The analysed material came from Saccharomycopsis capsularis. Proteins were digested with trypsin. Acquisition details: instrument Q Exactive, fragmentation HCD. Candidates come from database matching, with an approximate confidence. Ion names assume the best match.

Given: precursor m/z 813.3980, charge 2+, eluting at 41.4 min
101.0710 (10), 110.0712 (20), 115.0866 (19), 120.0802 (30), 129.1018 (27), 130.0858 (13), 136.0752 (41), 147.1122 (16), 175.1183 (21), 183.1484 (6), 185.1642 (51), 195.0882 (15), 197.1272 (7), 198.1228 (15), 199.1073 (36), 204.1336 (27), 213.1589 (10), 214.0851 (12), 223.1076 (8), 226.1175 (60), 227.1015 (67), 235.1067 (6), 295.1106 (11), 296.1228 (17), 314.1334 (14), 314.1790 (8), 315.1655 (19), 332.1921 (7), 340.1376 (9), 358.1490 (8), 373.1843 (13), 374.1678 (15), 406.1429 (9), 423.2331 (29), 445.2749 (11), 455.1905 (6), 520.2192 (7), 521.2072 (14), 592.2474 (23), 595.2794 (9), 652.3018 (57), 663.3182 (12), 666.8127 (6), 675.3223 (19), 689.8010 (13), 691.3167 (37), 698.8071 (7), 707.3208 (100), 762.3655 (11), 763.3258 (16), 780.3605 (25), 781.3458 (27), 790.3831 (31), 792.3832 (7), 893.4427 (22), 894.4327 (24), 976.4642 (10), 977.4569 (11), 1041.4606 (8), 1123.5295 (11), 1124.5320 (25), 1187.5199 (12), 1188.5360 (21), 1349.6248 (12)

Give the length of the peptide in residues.
The peptide is 14 residues long.

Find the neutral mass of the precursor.
1624.781 Da, found by subtracting 1.00728 from the m/z and multiplying the difference by 2.

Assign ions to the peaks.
{"175.1183": "y1 +R", "423.2331": "y3 +FT", "595.2794": "y5 +GD", "652.3018": "y6 +G", "781.3458": "y7 +Q[+0.9840]", "894.4327": "y8 +L", "1041.4606": "y9 +M[+15.9949]", "1188.5360": "y10 +F", "707.3208": "y12²⁺ +PQ", "213.1589": "b2 +VI", "763.3258": "y7-H2O", "1124.5320": "y10-CH4SO", "675.3223": "y12-CH4SO²⁺", "698.8071": "y12-NH3²⁺", "185.1642": "a2", "373.1843": "internal PQF", "520.2192": "internal PQFM[+15.9949]", "101.0710": "imm(Q)", "120.0802": "imm(F)"}

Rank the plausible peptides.
VIPQFM[+15.9949]LQ[+0.9840]GGDFTR (confidence 95%)

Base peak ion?
m/z 707.3208 is labelled y12²⁺, which refers to the last 12 residues (PQFMLQGGDFTR), charge 2+.

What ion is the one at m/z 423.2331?
Ion y3 is the peak at m/z 423.2331: the last 3 residues (FTR), charge 1+.